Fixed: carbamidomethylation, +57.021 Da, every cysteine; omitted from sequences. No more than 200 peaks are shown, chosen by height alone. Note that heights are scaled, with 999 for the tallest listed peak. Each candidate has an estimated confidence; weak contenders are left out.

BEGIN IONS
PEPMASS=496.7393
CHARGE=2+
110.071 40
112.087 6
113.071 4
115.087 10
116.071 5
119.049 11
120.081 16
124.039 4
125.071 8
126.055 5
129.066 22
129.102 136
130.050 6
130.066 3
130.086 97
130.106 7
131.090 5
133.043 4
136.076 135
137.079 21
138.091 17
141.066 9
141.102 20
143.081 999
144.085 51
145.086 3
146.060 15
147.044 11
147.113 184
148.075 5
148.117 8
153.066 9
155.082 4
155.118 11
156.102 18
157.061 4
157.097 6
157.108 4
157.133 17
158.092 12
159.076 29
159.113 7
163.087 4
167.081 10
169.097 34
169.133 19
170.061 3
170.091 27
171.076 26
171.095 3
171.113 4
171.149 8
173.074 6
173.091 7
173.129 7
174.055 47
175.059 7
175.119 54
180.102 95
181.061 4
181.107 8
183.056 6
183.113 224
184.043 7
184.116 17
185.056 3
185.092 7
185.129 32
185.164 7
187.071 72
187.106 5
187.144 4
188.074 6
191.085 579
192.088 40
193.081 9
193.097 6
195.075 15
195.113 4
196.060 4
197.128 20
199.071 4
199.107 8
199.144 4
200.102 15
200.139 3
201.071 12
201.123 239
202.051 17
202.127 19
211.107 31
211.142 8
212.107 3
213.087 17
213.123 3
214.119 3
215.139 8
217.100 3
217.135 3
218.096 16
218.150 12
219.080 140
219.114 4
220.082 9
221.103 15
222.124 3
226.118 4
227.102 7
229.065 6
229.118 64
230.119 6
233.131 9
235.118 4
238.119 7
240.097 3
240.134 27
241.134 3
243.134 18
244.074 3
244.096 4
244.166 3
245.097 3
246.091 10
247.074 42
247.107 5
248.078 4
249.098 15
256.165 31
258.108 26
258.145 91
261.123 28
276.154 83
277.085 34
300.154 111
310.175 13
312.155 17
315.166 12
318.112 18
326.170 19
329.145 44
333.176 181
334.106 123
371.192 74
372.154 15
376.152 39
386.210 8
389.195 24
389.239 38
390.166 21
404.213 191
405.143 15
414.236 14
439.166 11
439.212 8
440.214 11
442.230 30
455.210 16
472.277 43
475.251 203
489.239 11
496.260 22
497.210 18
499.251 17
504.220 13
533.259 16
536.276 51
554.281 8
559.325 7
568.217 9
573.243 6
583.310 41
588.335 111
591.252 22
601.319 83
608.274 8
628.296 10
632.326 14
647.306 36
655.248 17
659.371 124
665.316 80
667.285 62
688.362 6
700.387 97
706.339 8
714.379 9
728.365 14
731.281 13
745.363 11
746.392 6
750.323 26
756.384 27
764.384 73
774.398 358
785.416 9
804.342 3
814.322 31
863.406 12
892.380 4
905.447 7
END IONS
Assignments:
| m/z | ion |
|---|---|
| 129.102 | y1-H2O |
| 130.086 | y1-NH3 |
| 131.090 | y1-NH3 isotope |
| 147.113 | y1 |
| 148.117 | y1 isotope |
| 191.085 | a2 |
| 192.088 | a2 isotope |
| 200.102 | int AAG |
| 201.071 | b2-H2O |
| 219.080 | b2 |
| 220.082 | b2 isotope |
| 240.097 | int AGE-H2O |
| 256.165 | int ALA |
| 258.108 | int AGE |
| 258.145 | y2-H2O |
| 276.154 | y2 |
| 300.154 | int DAL |
| 315.166 | y3-H2O |
| 318.112 | int MDA |
| 329.145 | int AAGE |
| 333.176 | y3 |
| 334.106 | b3 |
| 371.192 | int DALA |
| 404.213 | y4 |
| 405.143 | b4 |
| 475.251 | y5 |
| 588.335 | y6 |
| 659.371 | y7 |
| 756.384 | y8-H2O |
| 774.398 | y8 |
| 905.447 | y9 |
Best match: SMDALAAGEK (confidence 0.99)
Mass error: -0.4 ppm; Explained intensity: 42%; Measured neutral mass: 991.464 Da; Residues whose order the peaks leave open: none

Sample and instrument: The study's record names Spodoptera frugiperda and Trichoplusia ni. Experimental condition: strain: Sf21; material: cells; extract: tryptic peptides, high pH reversed-phase prefractionated; method: MaxQuant Andromeda peak list, HCD FTMS. The protease here was trypsin. Note that fragments of known charge are reported as if singly charged.